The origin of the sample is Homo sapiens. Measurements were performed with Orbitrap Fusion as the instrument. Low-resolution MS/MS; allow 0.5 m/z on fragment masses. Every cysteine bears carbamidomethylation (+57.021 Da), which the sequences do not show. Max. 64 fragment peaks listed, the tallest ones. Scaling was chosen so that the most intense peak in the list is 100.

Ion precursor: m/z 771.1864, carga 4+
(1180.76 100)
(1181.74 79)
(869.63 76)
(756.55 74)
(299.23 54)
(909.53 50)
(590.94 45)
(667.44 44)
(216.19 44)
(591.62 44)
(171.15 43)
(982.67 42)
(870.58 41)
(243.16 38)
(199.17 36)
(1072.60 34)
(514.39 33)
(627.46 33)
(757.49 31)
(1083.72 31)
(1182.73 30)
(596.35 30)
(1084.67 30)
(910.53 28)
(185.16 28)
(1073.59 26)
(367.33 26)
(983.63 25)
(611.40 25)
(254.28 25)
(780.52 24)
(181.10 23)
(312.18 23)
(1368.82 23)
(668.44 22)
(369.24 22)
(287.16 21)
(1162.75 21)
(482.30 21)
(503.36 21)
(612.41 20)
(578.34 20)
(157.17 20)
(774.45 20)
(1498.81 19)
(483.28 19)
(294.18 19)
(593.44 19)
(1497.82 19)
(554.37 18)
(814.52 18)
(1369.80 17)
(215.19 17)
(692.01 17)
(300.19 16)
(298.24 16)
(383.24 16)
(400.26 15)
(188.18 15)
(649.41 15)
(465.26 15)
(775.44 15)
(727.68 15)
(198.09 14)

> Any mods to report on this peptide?
Yes. To be listed: a heavy SILAC label on K28.

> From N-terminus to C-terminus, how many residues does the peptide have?
Peptide length = 28 residues.

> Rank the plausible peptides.
#1 IGQPSIALEYINTAIESTPTLIELFLVK(+8) | 0.99

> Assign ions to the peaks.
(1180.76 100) [y10]
(1181.74 79) [y10+i]
(869.63 76) [y7]
(756.55 74) [y6]
(299.23 54) [b3]
(909.53 50) [b9]
(590.94 45) [y10²⁺]
(667.44 44) [b7]
(216.19 44) [?]
(591.62 44) [?]
(171.15 43) [b2]
(982.67 42) [y8]
(870.58 41) [y7+i]
(243.16 38) [?]
(199.17 36) [?]
(1072.60 34) [b10]
(514.39 33) [y4]
(627.46 33) [y5]
(757.49 31) [y6+i]
(1083.72 31) [y9]
(1182.73 30) [?]
(596.35 30) [b6]
(1084.67 30) [?]
(910.53 28) [b9+i]
(185.16 28) [?]
(1073.59 26) [b10+i]
(367.33 26) [y3]
(983.63 25) [y8+i]
(611.40 25) [?]
(254.28 25) [y2]
(780.52 24) [b8]
(181.10 23) [?]
(312.18 23) [?]
(1368.82 23) [y12]
(668.44 22) [b7+i]
(369.24 22) [?]
(287.16 21) [?]
(1162.75 21) [y10-H2O]
(482.30 21) [?]
(503.36 21) [?]
(612.41 20) [?]
(578.34 20) [b6-H2O]
(157.17 20) [?]
(774.45 20) [?]
(1498.81 19) [y13+i]
(483.28 19) [?]
(294.18 19) [?]
(593.44 19) [b11²⁺]
(1497.82 19) [y13]
(554.37 18) [?]
(814.52 18) [?]
(1369.80 17) [y12+i]
(215.19 17) [?]
(692.01 17) [?]
(300.19 16) [?]
(298.24 16) [?]
(383.24 16) [?]
(400.26 15) [?]
(188.18 15) [?]
(649.41 15) [b7-H2O]
(465.26 15) [b5-H2O]
(775.44 15) [?]
(727.68 15) [b14-H2O²⁺]
(198.09 14) [?]

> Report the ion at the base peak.
The identity of the m/z 1180.76 peak is y10: the last 10 residues (PTLIELFLVK), charge 1+.